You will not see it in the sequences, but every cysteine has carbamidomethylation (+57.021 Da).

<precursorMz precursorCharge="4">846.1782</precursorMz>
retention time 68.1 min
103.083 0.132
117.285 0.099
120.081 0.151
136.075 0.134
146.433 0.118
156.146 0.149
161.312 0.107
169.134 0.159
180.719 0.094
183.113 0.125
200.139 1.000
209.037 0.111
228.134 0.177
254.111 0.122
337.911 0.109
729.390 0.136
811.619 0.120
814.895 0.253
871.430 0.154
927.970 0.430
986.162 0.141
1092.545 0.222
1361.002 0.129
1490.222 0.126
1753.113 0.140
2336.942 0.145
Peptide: NLPSSPVFGSNVDNVLLTAEYQTSNRFHFK
Confidence: toss-up, 60%
Not ruled out: none found
Explained peaks:
103.083 0.132 <none>
117.285 0.099 <none>
120.081 0.151 <Imm-F>
136.075 0.134 <Imm-Y>
146.433 0.118 <none>
156.146 0.149 <none>
161.312 0.107 <none>
169.134 0.159 <none>
180.719 0.094 <none>
183.113 0.125 <none>
200.139 1.000 <a2>
209.037 0.111 <none>
228.134 0.177 <b2>
254.111 0.122 <none>
337.911 0.109 <none>
729.390 0.136 <none>
811.619 0.120 <none>
814.895 0.253 <y13++>
871.430 0.154 <y14++>
927.970 0.430 <y15++>
986.162 0.141 <none>
1092.545 0.222 <none>
1361.002 0.129 <none>
1490.222 0.126 <none>
1753.113 0.140 <none>
2336.942 0.145 <none>

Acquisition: Organism(s): Homo sapiens. Sample details: run type: fraction series; material: kidney cortex biopsy, pooled; fraction: gel slice 03. The protease used was trypsin. Spectrometer: Q Exactive HF.